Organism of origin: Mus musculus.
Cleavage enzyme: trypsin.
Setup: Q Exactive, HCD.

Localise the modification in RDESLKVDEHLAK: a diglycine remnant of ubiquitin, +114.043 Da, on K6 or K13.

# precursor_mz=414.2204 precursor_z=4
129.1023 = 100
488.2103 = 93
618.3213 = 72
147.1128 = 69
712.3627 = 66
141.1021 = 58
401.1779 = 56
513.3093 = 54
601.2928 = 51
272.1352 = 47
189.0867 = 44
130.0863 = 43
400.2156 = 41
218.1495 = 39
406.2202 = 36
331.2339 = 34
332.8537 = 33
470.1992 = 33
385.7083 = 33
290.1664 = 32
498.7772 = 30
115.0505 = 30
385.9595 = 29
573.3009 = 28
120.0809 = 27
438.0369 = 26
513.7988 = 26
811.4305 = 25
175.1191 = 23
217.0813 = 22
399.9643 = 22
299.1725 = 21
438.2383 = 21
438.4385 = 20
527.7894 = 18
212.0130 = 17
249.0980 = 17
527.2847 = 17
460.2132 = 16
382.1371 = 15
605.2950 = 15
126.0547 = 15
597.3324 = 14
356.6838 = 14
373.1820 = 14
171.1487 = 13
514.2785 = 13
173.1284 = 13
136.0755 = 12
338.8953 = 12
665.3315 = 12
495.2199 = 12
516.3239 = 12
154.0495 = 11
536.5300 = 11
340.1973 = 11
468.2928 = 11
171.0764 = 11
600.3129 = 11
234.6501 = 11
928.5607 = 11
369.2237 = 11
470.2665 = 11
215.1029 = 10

Site assignment: K6 (RDESLK(+114.04)VDEHLAK). y1 at 147.1128, y2 at 218.1495 and y3 at 331.2339 can be explained by K6 but not by K13.

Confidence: high, 99%
Identified fragments:
mz,ion
129.1023,y1-H2O
130.0863,y1-NH3
147.1128,y1
189.0867,internal ES-CO
215.1029,internal VD
217.0813,internal ES
218.1495,y2
234.6501,y4 2+
272.1352,b2
290.1664,y5-H2O 2+
299.1725,y5 2+
331.2339,y3
356.6838,y6 2+
373.1820,a3
382.1371,internal DEH
401.1779,b3
406.2202,y7 2+
460.2132,a4
468.2928,y4
470.1992,b4-H2O
488.2103,b4
495.2199,internal DEHL
527.2847,y8 2+
527.7894,y8 2+ isotope
573.3009,a5
597.3324,y5
601.2928,b5
712.3627,y6
811.4305,y7